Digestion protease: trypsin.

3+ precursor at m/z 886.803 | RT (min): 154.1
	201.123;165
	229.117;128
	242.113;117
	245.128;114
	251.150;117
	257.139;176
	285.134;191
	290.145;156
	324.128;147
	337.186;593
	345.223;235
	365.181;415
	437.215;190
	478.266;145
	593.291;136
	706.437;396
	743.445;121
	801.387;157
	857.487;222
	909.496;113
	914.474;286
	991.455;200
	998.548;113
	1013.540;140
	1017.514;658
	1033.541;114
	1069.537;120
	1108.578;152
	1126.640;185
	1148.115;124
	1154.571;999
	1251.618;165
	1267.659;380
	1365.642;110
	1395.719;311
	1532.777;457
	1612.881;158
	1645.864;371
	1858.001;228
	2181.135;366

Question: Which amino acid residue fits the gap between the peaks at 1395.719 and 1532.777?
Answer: Gap: 137.058 | Match: histidine (H) | Residue mass: 137.059

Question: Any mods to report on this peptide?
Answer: Yes, the peptide carries cyclisation to pyroglutamate on the N-terminus and carbamidomethylation on C16.

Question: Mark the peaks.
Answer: 345.223 y3 +GIR, 743.445 y7, 857.487 y8 +N, 1017.514 y9 +C(+57.02), 1154.571 y10 +H, 1267.659 y11 +L, 1395.719 y12 +Q, 1532.777 y13 +H, 1645.864 y14 +L, 1858.001 y16 +LV, 2181.135 y19 +DAH, 365.181 b4, 478.266 b5 +I, 593.291 b6 +D, 801.387 b8 +AH, 914.474 b9 +L, 1013.540 b10 +V, 1126.640 b11 +L, 337.186 a4, 201.123 int(ID-CO), 229.117 int(ID), 251.150 int(HL), 324.128 int(DAH), 437.215 int(IDAH)

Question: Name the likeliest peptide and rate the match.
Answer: (-17.03)-QPGVIDAHLVLHQLHC(+57.02)NGVLEGIR
Estimated probability: 0.99

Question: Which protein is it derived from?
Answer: Paramyosin (A0A3Q0KIP4), residues 667 to 690 (shared; other genes: 2).

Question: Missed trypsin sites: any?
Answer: No, none.